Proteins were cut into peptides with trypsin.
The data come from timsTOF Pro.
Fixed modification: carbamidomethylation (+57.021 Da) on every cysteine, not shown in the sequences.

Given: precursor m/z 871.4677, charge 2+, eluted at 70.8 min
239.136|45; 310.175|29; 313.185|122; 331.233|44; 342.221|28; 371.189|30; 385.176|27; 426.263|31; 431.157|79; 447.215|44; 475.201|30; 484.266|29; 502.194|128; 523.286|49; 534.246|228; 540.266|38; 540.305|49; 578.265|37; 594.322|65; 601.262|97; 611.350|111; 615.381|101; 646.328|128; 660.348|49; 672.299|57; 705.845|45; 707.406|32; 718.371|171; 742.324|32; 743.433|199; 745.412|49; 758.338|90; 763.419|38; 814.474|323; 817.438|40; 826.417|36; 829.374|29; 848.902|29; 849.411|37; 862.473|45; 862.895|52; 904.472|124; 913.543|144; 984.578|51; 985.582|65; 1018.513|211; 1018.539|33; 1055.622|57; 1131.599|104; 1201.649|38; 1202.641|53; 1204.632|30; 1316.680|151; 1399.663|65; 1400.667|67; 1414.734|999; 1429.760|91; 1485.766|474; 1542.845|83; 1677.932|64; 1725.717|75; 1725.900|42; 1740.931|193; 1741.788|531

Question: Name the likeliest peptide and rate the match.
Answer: AQLLNALNSVAISEGNK (prob. 90%)

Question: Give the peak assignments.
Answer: 447.215 is y4, 534.246 is y5, 718.371 is y7, 817.438 is y8, 904.472 is y9, 1018.513 is y10, 1131.599 is y11, 1202.641 is y12, 1316.680 is y13, 1429.760 is y14, 1542.845 is y15, 313.185 is b3, 611.350 is b6, 763.419 is y15-NH3^2+, 523.286 is b5-NH3, 594.322 is b6-NH3, 707.406 is b7-NH3, 862.473 is p-H2O^2+

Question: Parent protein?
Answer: Alpha-2-macroglobulin-like (A0A8C1LG53, Cyprinus carpio), residues 1171 to 1187 (not unique: other genes encoding it, 5).

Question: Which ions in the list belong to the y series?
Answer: y4, y5, y7, y8, y9, y10, y11, y12, y13, y14 and y15.

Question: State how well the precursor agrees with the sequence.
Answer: Calculated m/z: 871.4758; error: -9.3 ppm.